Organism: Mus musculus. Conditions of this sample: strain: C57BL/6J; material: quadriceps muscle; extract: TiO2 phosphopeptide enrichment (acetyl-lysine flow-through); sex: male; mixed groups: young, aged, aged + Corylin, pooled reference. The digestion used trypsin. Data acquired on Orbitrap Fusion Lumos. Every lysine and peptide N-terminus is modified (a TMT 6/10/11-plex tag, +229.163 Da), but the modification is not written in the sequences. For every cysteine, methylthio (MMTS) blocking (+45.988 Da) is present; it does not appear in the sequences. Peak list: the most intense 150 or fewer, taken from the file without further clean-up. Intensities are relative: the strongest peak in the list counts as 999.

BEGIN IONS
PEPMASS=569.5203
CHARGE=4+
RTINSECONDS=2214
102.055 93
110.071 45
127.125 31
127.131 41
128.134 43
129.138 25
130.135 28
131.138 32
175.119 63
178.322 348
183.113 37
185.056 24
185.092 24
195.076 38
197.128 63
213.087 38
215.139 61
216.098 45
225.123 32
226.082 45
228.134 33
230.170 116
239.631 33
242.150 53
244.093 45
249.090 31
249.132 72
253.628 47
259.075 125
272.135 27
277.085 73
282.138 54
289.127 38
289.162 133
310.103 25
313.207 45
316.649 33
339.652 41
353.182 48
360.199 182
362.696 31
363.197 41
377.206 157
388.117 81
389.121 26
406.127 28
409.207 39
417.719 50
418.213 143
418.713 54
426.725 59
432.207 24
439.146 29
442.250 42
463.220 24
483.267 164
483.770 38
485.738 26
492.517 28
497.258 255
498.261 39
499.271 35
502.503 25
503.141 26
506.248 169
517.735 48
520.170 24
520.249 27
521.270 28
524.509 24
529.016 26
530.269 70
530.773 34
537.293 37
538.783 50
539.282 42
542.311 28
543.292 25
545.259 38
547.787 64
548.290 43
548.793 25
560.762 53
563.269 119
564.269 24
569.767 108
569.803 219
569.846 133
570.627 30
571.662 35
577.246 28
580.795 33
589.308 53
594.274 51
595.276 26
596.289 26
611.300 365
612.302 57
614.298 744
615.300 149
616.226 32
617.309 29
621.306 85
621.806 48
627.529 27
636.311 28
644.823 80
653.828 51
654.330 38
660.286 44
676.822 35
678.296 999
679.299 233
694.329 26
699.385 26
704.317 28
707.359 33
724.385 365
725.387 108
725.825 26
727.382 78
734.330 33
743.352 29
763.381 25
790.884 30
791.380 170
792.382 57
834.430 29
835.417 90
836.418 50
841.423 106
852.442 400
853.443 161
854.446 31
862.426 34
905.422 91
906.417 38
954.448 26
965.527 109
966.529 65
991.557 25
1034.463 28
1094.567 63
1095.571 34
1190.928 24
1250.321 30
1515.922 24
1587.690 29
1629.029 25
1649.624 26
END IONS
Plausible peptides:
#1 M(+15.99)EGDLNEM(+15.99)EIQLNHANR - confident, 99%
Modified residues: oxidation on M1 and oxidation on M8
Mass error: -2.2 ppm
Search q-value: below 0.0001
Observed mass: 2274.052 Da
Order not fixed by the main ion series: none
Peaks accounted for: y1 at 175.12, y2 at 289.16, y3 at 360.20, y4 at 497.26, y4^2 at 249.13, y5 at 611.30, y6 at 724.39, y6^2 at 362.70, y7 at 852.44, y7^2 at 426.73, y8 at 965.53, y8^2 at 483.27, y9 at 1094.57, y9^2 at 547.79, y10^2 at 621.31, b1 at 377.21, b2 at 506.25, b3 at 563.27, b4 at 678.30, b5 at 791.38, b6 at 905.42, b7 at 1034.46, y2-NH3 at 272.14, y5-NH3 at 594.27, y6-NH3 at 707.36, y7-NH3 at 835.42, y7-NH3^2 at 418.21, y9-H2O^2 at 538.78, y10-CH4SO^2 at 589.31, y11-H2O^2 at 676.82, y12-NH3^2 at 734.33, y13-NH3^2 at 790.88, b2-CH4SO at 442.25, b3-CH4SO at 499.27, b3-H2O at 545.26, b4-CH4SO at 614.30, b4-H2O at 660.29, b5-CH4SO at 727.38, b6-CH4SO at 841.42, a5 at 763.38, int. NE-CO at 216.10, int. NE-H2O at 226.08, int. LN at 228.13, int. IQ at 242.15, int. NE at 244.09, int. EM(+15.99)-CO at 249.09, int. EM(+15.99)-H2O at 259.08, int. EM(+15.99) at 277.09, int. EM(+15.99)E-H2O at 388.12, int. EM(+15.99)E at 406.13, int. NEM(+15.99)E at 520.17, imm E at 102.06, imm H at 110.07, tag ion at 230.17, reporter ion at 127.13, reporter ion at 127.13, reporter ion at 128.13, reporter ion at 129.14, reporter ion at 130.14, reporter ion at 131.14, int. EM(+15.99)E-H2O 13C at 389.12, y7-NH3^2 13C at 418.71, y8^2 13C at 483.77, y4 13C at 498.26, y9-H2O^2 13C at 539.28, y9^2 13C at 548.29, y9^2 13C2 at 548.79, b3 13C at 564.27, y5-NH3 13C at 595.28, y5 13C at 612.30, b4-CH4SO 13C at 615.30, y10^2 13C at 621.81, b4 13C at 679.30, y6 13C at 725.39, b5 13C at 792.38, y7-NH3 13C at 836.42, y7 13C at 853.44, y7 13C2 at 854.45, y8 13C at 966.53, y9 13C at 1095.57